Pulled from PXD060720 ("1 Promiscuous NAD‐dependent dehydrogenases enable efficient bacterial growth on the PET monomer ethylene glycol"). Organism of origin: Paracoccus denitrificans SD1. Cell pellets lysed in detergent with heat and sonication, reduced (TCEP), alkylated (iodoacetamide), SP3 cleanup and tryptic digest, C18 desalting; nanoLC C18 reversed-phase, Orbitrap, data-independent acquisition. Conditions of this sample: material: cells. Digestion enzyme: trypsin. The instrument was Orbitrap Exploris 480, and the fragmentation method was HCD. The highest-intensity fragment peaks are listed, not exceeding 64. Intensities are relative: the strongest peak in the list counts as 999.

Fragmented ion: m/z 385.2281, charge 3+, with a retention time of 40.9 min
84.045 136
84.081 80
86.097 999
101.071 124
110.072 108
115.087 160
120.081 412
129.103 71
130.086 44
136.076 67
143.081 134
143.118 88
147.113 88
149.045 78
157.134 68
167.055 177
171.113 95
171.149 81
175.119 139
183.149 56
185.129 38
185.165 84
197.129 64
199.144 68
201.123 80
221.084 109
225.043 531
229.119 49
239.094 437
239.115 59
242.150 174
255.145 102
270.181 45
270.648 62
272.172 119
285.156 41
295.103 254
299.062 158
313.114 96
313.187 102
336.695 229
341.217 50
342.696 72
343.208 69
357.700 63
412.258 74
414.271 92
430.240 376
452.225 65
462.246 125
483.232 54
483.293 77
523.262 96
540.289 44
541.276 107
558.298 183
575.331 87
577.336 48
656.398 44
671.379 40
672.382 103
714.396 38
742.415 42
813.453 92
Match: AAVVAALQSAPR - 99%
Monoisotopic mass: 1152.6615 Da
Error: +0.8 ppm
Bond coverage: 10 of 11
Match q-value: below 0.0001
Protein's organism: Paracoccus denitrificans
Ions assigned: 84.05 = imm(Q-NH3), 86.10 = imm(L/I), 101.07 = imm(Q), 115.09 = a2, 143.08 = b2, 175.12 = y1, 242.15 = b3, 255.15 = y2-NH3, 270.18 = internal AVV, 270.65 = y5-H2O++, 272.17 = y2, 313.19 = internal ALQ, 341.22 = b4, 343.21 = y3, 412.26 = b5, 430.24 = y4, 483.29 = b6, 540.29 = y5-H2O, 541.28 = y5-NH3, 558.30 = y5, 577.34 = precursor++, 671.38 = y6, 742.42 = y7, 813.45 = y8